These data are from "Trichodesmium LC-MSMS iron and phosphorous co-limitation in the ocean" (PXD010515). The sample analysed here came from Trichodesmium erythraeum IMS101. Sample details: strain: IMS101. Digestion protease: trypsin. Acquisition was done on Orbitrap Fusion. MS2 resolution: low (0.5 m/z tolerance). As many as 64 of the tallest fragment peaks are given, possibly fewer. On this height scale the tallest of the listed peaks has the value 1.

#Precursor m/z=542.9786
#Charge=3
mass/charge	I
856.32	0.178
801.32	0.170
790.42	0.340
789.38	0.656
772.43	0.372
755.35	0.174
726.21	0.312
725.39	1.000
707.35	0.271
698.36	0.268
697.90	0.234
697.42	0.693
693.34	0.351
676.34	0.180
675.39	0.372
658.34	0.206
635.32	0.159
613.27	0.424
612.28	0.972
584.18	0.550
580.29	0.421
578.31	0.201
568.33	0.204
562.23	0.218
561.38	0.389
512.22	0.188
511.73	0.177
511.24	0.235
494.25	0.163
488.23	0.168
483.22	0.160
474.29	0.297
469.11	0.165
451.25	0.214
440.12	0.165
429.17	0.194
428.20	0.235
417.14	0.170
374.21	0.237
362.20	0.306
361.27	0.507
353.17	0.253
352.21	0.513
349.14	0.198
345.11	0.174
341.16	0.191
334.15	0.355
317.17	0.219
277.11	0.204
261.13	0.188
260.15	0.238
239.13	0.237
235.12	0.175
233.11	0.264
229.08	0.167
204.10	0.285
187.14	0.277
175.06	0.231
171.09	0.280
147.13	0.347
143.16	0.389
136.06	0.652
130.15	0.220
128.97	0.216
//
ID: ITHPYLLNNSITIK (high, 99%)
Modified residues: none
Elemental formula: C75H123N19O21
Theoretical neutral mass: 1625.9141 Da
Precursor mass error: -0.1 ppm
Precursor neutral mass: 1625.914 Da
Stretches of unproven order: I1-H3, P4-Y5
What each peak is: imm. Y (136.06); y(1) (147.13); a(2) (187.14); y(2) (260.15); b(3)-H2O (334.15); b(3) (352.21); y(3) (361.27); y(4) (474.29); y(5) (561.38); b(10)-H2O++ (568.33); b(5) (612.28); b(5) M+1 (613.27); y(6)-NH3 (658.34); y(6) (675.39); y(6) M+1 (676.34); b(6)-H2O or y(12)++ (707.35); b(6) (725.39); b(6) M+1 (726.21); y(7) (789.38); y(7) M+1 (790.42)